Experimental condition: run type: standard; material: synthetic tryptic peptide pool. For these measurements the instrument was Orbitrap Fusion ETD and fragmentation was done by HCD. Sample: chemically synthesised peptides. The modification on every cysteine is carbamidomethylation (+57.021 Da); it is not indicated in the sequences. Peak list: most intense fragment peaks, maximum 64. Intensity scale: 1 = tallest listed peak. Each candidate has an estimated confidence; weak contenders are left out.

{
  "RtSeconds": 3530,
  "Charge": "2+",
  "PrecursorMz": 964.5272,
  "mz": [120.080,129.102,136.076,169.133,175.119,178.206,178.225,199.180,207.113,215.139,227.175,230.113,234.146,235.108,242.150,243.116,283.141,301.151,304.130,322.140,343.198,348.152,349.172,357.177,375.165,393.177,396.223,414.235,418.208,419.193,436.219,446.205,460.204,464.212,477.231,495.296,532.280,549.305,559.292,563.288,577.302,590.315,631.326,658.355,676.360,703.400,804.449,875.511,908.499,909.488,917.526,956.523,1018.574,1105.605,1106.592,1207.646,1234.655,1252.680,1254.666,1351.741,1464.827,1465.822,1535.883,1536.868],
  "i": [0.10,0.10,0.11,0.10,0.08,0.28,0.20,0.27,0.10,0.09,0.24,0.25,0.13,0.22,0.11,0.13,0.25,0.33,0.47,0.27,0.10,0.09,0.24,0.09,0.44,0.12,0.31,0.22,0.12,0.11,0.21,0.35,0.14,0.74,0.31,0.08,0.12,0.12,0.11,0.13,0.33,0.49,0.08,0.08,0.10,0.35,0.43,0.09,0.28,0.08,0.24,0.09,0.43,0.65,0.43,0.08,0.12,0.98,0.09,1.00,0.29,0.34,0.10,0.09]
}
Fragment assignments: imm. F (120.080), y1-H2O (129.102), imm. Y (136.076), internal LL-CO (199.180), a2 (207.113), internal TL (215.139), internal LL (227.175), internal SAA (230.113), y2 (234.146), b2 (235.108), internal LQ (242.150), b3-H2O (304.130), b3 (322.140), internal SAAI (343.198), y3 (349.172), internal LQD (357.177), b4-H2O (375.165), b4 (393.177), a5 (436.219), b5-H2O (446.205), y4-NH3 (460.204), b5 (464.212), y4 (477.231), a6 (549.305), b6-H2O (559.292), b6 (577.302), y5 (590.315), b7-H2O (658.355), b7 (676.360), y6 (703.400), y7 (804.449), y8 (917.526), y9 (1018.574), y10 (1105.605), b11-H2O (1106.592), b12-H2O (1207.646), y11-H2O (1234.655), y11 (1252.680), y12 (1351.741), y13 (1464.827), y13 iso1 (1465.822), y14 (1535.883), y14 iso1 (1536.868)
Call: AYSAAIVFSTLTLLQDSK (prob. 0.99)
Mass error: +5.0 ppm; Intensity explained: 79%; Bonds covered: 15 of 17; Termini: one end was not made by the enzyme